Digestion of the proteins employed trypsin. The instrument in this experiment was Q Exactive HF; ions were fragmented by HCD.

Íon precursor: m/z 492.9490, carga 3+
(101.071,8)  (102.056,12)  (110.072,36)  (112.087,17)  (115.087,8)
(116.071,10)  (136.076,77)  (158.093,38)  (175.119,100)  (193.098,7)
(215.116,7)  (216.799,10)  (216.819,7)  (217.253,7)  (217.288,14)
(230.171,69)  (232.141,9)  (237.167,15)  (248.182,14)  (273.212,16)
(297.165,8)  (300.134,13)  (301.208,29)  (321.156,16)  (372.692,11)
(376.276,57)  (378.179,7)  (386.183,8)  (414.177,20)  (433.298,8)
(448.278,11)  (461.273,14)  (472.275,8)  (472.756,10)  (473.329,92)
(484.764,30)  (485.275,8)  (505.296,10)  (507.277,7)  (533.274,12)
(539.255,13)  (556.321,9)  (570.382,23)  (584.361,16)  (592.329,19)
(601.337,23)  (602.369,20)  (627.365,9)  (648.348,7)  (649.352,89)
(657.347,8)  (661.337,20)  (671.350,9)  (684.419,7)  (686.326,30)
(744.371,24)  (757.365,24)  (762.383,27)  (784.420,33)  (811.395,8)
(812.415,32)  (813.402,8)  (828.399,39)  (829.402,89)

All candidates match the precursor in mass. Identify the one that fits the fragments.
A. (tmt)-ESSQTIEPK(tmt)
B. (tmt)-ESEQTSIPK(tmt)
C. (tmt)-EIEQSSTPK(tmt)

A

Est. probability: 0.99
What each peak is: 376.276 y_1+ | 473.329 y_2+ | 237.167 y_2++ | 602.369 y_3+ | 533.274 b_3+ | 661.337 b_4+ | 762.383 b_5+ | 584.361 y_3-H2O+ | 744.371 b_5-H2O+ | 101.071 immonium Q | 102.056 immonium E | 230.171 tag ion
Likely co-fragmented peptide: (tmt)-AFGSGYR (2+), giving 175.119 y_1+ | 448.278 b_2+ | 505.296 b_3+ | 539.255 y_5+ | 592.329 b_4+ | 649.352 b_5+ | 686.326 y_6+ | 812.415 b_6+